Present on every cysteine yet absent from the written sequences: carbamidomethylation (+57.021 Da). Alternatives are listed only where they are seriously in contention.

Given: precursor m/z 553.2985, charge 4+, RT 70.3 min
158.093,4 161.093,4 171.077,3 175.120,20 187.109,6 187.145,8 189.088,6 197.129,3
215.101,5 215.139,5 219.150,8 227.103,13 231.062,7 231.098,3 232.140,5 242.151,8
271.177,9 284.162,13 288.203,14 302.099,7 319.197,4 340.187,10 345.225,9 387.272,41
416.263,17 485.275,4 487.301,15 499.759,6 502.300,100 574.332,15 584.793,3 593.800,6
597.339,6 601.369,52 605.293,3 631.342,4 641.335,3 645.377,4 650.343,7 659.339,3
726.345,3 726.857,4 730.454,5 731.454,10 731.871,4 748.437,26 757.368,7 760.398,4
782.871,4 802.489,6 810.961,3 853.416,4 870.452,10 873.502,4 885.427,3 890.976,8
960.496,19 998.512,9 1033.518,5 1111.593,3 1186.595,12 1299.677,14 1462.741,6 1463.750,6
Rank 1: STIQCLTRPELYFVDVLR, 99%
Mods: only the fixed ones
Elemental formula: C99H160N26O29S
Mass error: +3.8 ppm
Intensity explained: 68%
Cleavages seen: 12 of 17
Neutral mass: 2209.165 Da
Residues the ladder does not order: S1-T2, I3-Q4, L6-R8, P9-E10
Assigned peaks: 175.120 (y1+ +R), 288.203 (y2+ +L), 387.272 (y3+ +V), 502.300 (y4+ +D), 601.369 (y5+ +V), 748.437 (y6+ +F), 810.961 (y13++), 890.976 (y14++ +C), 189.088 (b2+ +ST), 960.496 (b8+), 1186.595 (b10+ +PE), 593.800 (b10++), 1299.677 (b11+ +L), 650.343 (b11++), 1462.741 (b12+ +Y), 731.871 (b12++), 158.093 (y1-NH3+), 271.177 (y2-NH3+), 485.275 (y4-NH3+), 171.077 (b2-H2O+), 284.162 (b3-H2O+), 584.793 (b10-H2O++), 641.335 (b11-H2O++), 161.093 (a2+), 187.145 (internal TI-CO), 197.129 (internal TI-H2O), 215.139 (internal TI), 227.103 (internal PE), 242.151 (internal IQ), 340.187 (internal PEL), 1463.750 (b12+ iso1)

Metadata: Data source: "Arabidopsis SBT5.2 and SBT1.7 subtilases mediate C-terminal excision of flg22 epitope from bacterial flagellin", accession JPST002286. Conditions of this sample: organism: Arabidopsis thaliana; strain: Columbia; material: submerged culture medium; genotype: wild type; medium: B5 liquid medium with 1% sucrose; extract: Lys-C/trypsin digest. Enzyme: trypsin. These are HCD spectra acquired on Q Exactive.